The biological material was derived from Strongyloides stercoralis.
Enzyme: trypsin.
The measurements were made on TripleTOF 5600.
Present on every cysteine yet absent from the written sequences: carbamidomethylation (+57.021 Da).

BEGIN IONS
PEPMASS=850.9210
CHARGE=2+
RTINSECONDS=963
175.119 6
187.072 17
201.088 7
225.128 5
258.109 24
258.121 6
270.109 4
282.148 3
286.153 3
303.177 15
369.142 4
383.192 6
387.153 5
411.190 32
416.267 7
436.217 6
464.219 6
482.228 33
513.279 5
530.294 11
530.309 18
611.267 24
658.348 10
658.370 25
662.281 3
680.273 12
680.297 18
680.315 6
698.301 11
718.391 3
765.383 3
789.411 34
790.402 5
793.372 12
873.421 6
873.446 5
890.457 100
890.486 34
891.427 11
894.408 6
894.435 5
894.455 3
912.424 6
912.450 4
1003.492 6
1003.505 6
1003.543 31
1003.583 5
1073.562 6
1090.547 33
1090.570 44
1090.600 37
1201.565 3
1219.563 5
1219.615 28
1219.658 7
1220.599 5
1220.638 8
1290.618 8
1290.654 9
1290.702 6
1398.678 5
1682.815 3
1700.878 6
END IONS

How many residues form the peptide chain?
A total of 15 residues.

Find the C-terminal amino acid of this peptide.
It is arginine (R).

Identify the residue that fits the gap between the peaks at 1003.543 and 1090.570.
Delta = 87.027; match: serine (S) (residue mass 87.032).

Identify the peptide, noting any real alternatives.
[Gln->pyro-Glu]-QLGEAESITMQNLQR
How sure: confident

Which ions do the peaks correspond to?
175.119	y1
187.072	GE internal
201.088	EA internal
225.128	b2
258.109	GEA internal
282.148	b3
286.153	y2-NH3
303.177	y2
387.153	GEAE internal
411.190	b4
416.267	y3
464.219	b5-H2O
482.228	b5
513.279	y4-NH3
530.309	y4
611.267	b6
658.370	y5
680.297	b7-H2O
698.301	b7
789.411	y6
793.372	b8-H2O
873.421	y7-NH3
890.457	y7
894.408	b9-H2O
912.424	b9
1003.543	y8
1073.562	y9-NH3
1090.570	y9
1219.615	y10
1290.654	y11
1398.678	b13

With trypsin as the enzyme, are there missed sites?
None.